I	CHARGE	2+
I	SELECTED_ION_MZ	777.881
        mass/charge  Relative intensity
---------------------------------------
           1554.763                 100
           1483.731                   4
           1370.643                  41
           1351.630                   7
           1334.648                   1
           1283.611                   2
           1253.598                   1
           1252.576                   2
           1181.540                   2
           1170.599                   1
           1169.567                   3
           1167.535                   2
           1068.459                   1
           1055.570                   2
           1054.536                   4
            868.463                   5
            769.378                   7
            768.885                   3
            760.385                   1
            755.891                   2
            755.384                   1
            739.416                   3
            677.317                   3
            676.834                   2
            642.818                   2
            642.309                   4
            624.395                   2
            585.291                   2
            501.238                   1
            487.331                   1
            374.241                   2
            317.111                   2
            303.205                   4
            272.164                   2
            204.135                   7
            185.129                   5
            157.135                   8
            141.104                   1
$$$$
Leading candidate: unidentified
Measured neutral mass: 1553.747 Da

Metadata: Sample from Diplonema papillatum. The sample: strain: ATCC 50162; material: cells; medium: ocean salt medium with 1% horse serum and 0.04% yeast extract; time: late exponential phase. The proteins were cleaved with trypsin. Mass spectrometer used: LTQ Orbitrap Elite. The software merged each recognised isotope cluster into one peak at charge 1.